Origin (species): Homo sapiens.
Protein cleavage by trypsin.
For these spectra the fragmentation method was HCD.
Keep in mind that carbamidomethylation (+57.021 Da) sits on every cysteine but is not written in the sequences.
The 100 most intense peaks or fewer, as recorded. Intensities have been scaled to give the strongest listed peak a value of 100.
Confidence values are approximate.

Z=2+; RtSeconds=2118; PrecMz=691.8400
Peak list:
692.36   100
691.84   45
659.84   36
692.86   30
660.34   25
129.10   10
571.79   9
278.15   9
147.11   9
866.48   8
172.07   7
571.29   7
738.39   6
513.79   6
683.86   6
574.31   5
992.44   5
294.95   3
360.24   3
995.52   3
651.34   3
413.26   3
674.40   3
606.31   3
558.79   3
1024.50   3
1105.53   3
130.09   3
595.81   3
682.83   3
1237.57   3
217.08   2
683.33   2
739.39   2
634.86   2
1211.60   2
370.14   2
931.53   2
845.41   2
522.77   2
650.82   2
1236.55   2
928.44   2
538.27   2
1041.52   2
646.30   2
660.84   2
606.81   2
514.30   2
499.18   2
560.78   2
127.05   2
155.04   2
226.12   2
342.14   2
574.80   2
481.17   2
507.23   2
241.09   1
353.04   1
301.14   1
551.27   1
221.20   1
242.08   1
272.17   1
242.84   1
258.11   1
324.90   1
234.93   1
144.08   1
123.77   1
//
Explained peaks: 147.11 -> y1, 278.15 -> y2, 538.27 -> y4, 738.39 -> y6, 866.48 -> y7, 995.52 -> y8, 1211.60 -> y10, 606.31 -> y10(2+), 172.07 -> b2, 845.41 -> b8, 992.44 -> b9, 1105.53 -> b10, 1236.55 -> b11, 129.10 -> y1-18, 130.09 -> y1-17, 931.53 -> y8-64, 574.31 -> y10-64(2+), 155.04 -> b2-17, 241.09 -> b3-18, 242.08 -> b3-17, 370.14 -> b4-18, 499.18 -> b5-18, 928.44 -> b9-64, 1041.52 -> b10-64, 144.08 -> a2, 659.84 -> precursor-64(2+), 682.83 -> precursor-18(2+), 691.84 -> precursor(2+), 574.80 -> y10-64(2+) M+1, 606.81 -> y10(2+) M+1, 660.34 -> precursor-64(2+) M+1, 660.84 -> precursor-64(2+) M+2, 683.33 -> precursor-18(2+) M+1, 739.39 -> y6 M+1
Shortlist:
- GNSEEKSLM(ox)IMK [0.99]
Chemical formula: C56H99N15O21S2
Theoretical neutral mass: 1381.6581 Da
Source protein: MTOR-associated protein MEAK7 (MEAK7, Q6P9B6)
Organism: Homo sapiens
Precursor neutral mass: 1381.665 Da
Order taken from the database: G1-N2, S3-E4, S7-L8